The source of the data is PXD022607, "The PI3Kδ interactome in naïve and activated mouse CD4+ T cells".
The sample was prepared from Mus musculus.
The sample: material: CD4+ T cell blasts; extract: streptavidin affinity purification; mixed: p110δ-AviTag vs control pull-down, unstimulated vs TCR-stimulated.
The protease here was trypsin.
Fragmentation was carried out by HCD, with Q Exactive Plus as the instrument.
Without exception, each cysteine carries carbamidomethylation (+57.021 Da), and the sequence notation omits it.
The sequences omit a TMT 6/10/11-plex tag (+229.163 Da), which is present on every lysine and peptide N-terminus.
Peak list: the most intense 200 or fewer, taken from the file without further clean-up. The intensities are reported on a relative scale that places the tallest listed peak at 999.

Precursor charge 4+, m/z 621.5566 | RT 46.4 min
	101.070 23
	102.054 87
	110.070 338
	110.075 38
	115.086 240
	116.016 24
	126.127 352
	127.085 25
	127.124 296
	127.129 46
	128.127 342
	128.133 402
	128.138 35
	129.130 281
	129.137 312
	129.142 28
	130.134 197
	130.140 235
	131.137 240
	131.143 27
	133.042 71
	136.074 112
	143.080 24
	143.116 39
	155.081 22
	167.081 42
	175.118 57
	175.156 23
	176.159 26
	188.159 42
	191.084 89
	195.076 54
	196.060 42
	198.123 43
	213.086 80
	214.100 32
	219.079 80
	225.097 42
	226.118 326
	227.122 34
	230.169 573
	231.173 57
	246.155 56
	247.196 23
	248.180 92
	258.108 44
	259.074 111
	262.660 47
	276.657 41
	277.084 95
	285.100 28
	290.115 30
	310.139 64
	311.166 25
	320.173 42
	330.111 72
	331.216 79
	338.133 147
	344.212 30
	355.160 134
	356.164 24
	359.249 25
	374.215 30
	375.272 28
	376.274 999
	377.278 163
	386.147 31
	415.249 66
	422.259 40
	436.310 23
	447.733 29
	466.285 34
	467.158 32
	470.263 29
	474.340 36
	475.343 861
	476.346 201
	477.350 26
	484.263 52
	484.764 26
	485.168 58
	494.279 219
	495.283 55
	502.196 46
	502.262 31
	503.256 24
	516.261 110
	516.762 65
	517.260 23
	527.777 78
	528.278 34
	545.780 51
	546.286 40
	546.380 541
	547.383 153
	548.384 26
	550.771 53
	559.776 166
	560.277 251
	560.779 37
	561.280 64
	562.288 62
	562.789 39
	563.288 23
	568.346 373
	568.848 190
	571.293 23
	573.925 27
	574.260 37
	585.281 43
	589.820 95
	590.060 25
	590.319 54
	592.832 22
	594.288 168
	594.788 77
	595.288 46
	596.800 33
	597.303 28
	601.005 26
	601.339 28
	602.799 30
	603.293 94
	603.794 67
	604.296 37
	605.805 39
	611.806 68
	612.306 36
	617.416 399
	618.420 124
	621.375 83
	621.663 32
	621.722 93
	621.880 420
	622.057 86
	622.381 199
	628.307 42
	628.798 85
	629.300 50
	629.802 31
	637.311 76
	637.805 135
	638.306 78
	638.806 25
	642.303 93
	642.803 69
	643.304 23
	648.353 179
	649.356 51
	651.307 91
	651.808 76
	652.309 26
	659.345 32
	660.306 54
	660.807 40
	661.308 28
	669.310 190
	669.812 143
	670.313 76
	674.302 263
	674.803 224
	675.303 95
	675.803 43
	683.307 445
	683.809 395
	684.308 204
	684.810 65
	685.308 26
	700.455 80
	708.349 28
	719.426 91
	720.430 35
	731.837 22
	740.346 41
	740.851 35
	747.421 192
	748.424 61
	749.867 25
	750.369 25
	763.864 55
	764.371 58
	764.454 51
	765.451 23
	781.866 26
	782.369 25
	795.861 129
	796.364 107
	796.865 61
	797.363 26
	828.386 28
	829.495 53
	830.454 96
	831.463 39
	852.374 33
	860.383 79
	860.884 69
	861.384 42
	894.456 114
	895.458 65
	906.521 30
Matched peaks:
y1 376.27
y2 475.34
intact tag 230.17
y3 546.38
b10++ 683.31
tag reporter 128.13
y4 617.42
b10++ isotope 683.81
tag reporter 126.13
tag reporter 128.13
Imm-H 110.07
internal PQ 226.12
tag reporter 129.14
tag reporter 127.12
tag reporter 129.13
b10-H2O++ 674.30
internal AA-CO 115.09
tag reporter 131.14
tag reporter 130.14
b10-H2O++ isotope 674.80
b2 494.28
b10++ 2nd isotope 684.31
y2 isotope 476.35
tag reporter 130.13
b5 747.42
b4 648.35
b9-H2O++ 594.29
b8++ 559.78
y1 isotope 377.28
y3 isotope 547.38
internal PQE 355.16
b12++ 795.86
y4 isotope 618.42
b6 894.46
Imm-Y 136.07
internal EM[Oxidation]-H2O 259.07
b7++ 516.26
b12++ isotope 796.36
b6-CH4SO 830.45
b10-H2O++ 2nd isotope 675.30
internal EM[Oxidation] 277.08
b9++ 603.29
a5 719.43
internal M[Oxidation]A-CO 191.08
Imm-E 102.05
y5-CH4SO 700.46
internal M[Oxidation]A 219.08
b13++ 860.38
b1 331.22
b9-H2O++ isotope 594.79
Imm-C(cam) 133.04
b13++ isotope 860.88
b9++ isotope 603.79
b7++ isotope 516.76
b6 isotope 895.46
b10++ 3rd isotope 684.81
b5 isotope 748.42
b12++ 2nd isotope 796.87
intact tag isotope 231.17
b2 isotope 495.28
b8-H2O++ 550.77
y6-CH4SO 829.50
y5 764.45
b4 isotope 649.36
b9-H2O++ 2nd isotope 595.29
tag reporter 127.13
internal PQEM[Oxidation] 502.20
internal QE 258.11
internal PQ-CO 198.12
b10-H2O++ 3rd isotope 675.80
internal HS 225.10
b13++ 2nd isotope 861.38
b6-CH4SO isotope 831.46
b9++ 2nd isotope 604.30
tag reporter 128.14
a5 isotope 720.43
a2 466.29
internal PQ isotope 227.12
internal CPQ 386.15
internal M[Oxidation]AA 290.12
y5-NH3++ 374.22
tag reporter 129.14
internal M[Oxidation]H 285.10
tag reporter 131.14
y2 2nd isotope 477.35
b12++ 3rd isotope 797.36
y3 2nd isotope 548.38
internal PG-CO 127.09
y1-NH3 359.25
internal PQE isotope 356.16
internal AA 143.08
y5 isotope 765.45
Imm-Q 101.07
b7++ 2nd isotope 517.26
internal PG 155.08
b11++ 731.84
Best hit: TYPGVM[Oxidation]HSSCPQEM[Oxidation]AAVK
Estimated probability: 0.99
Elemental formula: C100[13C]8H173N25[15N]2O33S3
Monoisotopic mass: 2482.2060 Da
Error: -3.5 ppm
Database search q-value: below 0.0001
Protein match: Acyl-protein thioesterase 2 (Lypla2, Q9WTL7)
Residues: 204-221
Taxon: Mus musculus
Neutral mass: 2482.197 Da